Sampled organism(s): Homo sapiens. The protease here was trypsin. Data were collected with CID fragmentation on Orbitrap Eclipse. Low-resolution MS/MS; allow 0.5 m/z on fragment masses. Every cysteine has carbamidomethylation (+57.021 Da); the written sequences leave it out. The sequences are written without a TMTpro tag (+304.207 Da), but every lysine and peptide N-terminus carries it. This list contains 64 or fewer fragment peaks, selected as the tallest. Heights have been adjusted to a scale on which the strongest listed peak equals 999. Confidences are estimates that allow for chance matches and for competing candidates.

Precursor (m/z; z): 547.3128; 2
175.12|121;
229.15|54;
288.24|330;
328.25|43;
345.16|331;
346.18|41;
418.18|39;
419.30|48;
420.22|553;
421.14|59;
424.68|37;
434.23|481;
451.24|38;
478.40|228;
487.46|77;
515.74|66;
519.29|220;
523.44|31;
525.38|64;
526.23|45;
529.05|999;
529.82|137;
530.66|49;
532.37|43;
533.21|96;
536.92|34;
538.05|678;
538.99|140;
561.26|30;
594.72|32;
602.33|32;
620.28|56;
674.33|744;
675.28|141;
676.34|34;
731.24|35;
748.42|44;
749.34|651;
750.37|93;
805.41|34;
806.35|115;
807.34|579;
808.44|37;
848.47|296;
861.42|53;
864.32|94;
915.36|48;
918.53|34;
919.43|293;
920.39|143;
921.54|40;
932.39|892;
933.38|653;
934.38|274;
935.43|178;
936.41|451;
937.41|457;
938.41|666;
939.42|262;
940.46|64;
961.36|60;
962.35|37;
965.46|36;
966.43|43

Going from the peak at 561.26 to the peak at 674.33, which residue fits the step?
The gap comes to 113.07. The residue that fits is leucine or isoleucine (L/I), residue mass 113.08.

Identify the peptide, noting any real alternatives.
DLSEVAR
Est. probability: 99%
Could also be: nothing close

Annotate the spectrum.
y1 175.12
y3-17 328.25
y3 345.16
b1 420.22
b1 isotope 421.14
b2 533.21
precursor-18^2+ 538.05
y5 561.26
b3-18 602.33
b3 620.28
y6 674.33
y6 isotope 675.28
b4 749.34
b4 isotope 750.37
b5 848.47
b6 919.43
b6 isotope 920.39

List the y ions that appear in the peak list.
y1, y3, y5 and y6.

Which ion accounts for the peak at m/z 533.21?
The peak at m/z 533.21 belongs to b2, i.e. the first 2 residues (DL), charge 1+.

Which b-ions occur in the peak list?
b1, b2, b3, b4, b5 and b6.